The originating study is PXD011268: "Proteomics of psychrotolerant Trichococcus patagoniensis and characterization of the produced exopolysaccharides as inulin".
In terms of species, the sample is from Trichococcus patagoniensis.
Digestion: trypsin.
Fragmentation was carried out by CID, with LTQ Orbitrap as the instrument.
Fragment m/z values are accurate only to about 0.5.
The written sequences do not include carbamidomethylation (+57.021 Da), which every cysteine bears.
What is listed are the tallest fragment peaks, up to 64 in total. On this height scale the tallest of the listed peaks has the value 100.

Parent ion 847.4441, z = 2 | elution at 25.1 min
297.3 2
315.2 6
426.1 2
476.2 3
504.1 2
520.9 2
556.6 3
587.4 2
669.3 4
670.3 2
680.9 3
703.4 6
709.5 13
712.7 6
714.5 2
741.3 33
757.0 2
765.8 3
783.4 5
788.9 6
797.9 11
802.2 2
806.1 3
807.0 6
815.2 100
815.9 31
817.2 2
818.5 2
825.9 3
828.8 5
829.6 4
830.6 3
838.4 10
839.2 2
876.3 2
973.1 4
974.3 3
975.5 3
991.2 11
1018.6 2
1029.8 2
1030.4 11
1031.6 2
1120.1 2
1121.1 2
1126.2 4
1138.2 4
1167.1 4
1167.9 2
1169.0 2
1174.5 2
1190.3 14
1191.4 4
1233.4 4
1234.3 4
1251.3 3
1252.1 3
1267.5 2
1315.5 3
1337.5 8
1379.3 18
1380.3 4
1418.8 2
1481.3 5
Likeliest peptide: VIGSFCGGNVM(ox)LKPAK
Reliability: 0.99
Other candidates: nothing close
Calculated monoisotopic mass: 1692.8691 Da
Precursor mass error: +2.7 ppm
Intensity explained: 39%
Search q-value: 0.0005
Protein match: Small ribosomal subunit protein uS5 (rpsE, A0A2T5IP79)
Protein positions: 85-100
Neutral mass: 1692.874 Da
Order not shown by the fragments: G7-N9, P14-K16
Explained peaks: 315.2 y3 | 802.2 y7 | 1030.4 y10 | 1190.3 y11 | 1337.5 y12 | 669.3 y12(2+) | 712.7 y13(2+) | 741.3 y14(2+) | 797.9 y15(2+) | 991.2 b10 | 1138.2 b11 | 1251.3 b12 | 1379.3 b13 | 1233.4 b12-18 | 1234.3 b12-17 | 476.2 a5 | 838.4 p-18(2+) | 1031.6 y10+i | 1191.4 y11+i | 1252.1 b12+i | 1380.3 b13+i